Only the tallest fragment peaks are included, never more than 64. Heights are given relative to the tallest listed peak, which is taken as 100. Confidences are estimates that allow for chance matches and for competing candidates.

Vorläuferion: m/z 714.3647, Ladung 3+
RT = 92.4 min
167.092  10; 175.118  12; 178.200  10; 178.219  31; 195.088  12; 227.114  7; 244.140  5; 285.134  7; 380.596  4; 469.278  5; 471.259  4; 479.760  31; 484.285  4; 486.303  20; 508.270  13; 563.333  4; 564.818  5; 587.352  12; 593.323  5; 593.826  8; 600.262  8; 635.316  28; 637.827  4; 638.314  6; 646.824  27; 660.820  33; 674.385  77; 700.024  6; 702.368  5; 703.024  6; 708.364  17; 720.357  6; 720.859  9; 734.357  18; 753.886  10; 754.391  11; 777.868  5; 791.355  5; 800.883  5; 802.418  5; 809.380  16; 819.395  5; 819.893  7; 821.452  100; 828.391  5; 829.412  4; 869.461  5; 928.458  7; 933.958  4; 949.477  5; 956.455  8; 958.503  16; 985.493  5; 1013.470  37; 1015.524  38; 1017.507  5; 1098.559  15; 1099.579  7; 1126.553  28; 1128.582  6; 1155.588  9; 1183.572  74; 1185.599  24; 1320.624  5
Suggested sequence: SRYIDSSFGLGHFSTPLTR
Est. probability: 99%
Molecular formula: C96H145N27O29; Calculated mass: 2140.0702 Da; Cleavages seen: 12 of 18; Neutral mass: 2140.072 Da; Order not fixed by the main ion series: S1-R2, Y3-D5, P16-T18
Peaks accounted for: 167.092 int(GH-CO), 175.118 y1, 195.088 int(GH), 227.114 b2-NH3, 244.140 b2, 285.134 int(HF), 469.278 y4-NH3, 479.760 y8^2+, 486.303 y4, 508.270 y9^2+, 564.818 y10^2+, 587.352 y5, 593.323 y11^2+, 635.316 b5, 660.820 b12^2+, 674.385 y6, 708.364 parent-H2O^3+, 734.357 b13^2+, 753.886 y14^2+, 754.391 y14^2+ M+1, 777.868 b14^2+, 809.380 b7, 819.395 b15-H2O^2+, 819.893 b15-H2O^2+ M+1, 821.452 y7, 828.391 b15^2+, 928.458 a8, 949.477 y17^2+, 956.455 b8, 958.503 y8, 1013.470 b9, 1015.524 y9, 1098.559 a10, 1126.553 b10, 1183.572 b11, 1320.624 b12

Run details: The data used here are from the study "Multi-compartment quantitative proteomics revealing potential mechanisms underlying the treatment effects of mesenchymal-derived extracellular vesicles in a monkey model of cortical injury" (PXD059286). The sample was sourced from Macaca mulatta. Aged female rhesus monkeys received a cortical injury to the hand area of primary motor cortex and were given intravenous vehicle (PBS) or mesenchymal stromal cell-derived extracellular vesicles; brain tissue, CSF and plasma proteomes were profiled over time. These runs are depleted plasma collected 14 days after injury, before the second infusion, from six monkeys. Sample conditions: material: depleted plasma; health: cortical injury of primary motor cortex; time: 14 days after injury (before second infusion). The protease used was trypsin. Instrument: Orbitrap Fusion Lumos (fragmentation by HCD).